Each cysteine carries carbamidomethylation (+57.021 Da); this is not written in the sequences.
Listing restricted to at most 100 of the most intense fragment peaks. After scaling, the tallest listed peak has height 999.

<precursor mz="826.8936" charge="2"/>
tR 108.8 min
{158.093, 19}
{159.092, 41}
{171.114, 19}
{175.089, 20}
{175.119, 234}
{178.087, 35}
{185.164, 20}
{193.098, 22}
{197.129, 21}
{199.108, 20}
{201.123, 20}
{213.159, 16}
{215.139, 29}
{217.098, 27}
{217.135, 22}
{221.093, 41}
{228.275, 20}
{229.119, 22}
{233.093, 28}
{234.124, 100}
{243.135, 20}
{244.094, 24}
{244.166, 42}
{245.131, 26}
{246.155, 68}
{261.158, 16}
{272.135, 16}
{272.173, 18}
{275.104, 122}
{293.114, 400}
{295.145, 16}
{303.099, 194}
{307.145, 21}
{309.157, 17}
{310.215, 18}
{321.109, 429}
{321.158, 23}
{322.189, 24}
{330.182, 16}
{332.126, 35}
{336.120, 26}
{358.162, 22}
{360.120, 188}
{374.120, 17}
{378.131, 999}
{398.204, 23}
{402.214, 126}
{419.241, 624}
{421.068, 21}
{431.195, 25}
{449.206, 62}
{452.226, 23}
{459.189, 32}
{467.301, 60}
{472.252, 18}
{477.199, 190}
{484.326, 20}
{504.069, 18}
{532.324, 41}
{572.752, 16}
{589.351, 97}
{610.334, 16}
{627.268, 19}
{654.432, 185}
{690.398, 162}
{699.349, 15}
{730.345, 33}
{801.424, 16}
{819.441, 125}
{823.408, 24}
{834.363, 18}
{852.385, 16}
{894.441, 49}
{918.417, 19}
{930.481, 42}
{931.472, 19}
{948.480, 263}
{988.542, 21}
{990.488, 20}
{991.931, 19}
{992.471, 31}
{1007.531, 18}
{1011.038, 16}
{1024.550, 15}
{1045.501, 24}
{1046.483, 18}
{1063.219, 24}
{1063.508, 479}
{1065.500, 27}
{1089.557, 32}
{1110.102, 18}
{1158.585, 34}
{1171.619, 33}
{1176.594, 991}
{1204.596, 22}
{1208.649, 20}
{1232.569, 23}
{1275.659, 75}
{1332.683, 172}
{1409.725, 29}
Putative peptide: (ac)-DYGVLDEETGIPFR 0.75
Fragment assignments:
mz,ion
158.09,y1-NH3+
171.11,int(GI)
175.12,y1+
185.16,int(VL-CO)
193.10,int(YG-CO)
201.12,int(LD-CO)
213.16,int(VL)
217.14,int(PF-CO)
221.09,int(YG)
229.12,int(LD)
245.13,int(PF)
293.11,a2+
303.10,b2-H2O+
321.11,b2+
322.19,y2+
358.16,int(LDE)
360.12,b3-H2O+
374.12,int(DEE)
378.13,b3+
402.21,y3-NH3+
419.24,y3+
449.21,a4+
459.19,b4-H2O+
477.20,b4+
532.32,y4+
589.35,y5+
690.40,y6+
801.42,y7-H2O+
819.44,y7+
948.48,y8+
1045.50,y9-H2O+
1046.48,y9-NH3+
1063.51,y9+
1158.59,y10-H2O+
1176.59,y10+
1275.66,y11+
1332.68,y12+

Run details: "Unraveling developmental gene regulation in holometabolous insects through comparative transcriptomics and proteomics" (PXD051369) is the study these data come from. The sample analysed here came from Bombyx mori. The peptides come from proteins digested with trypsin. Acquisition details: instrument Orbitrap Exploris 480, fragmentation HCD.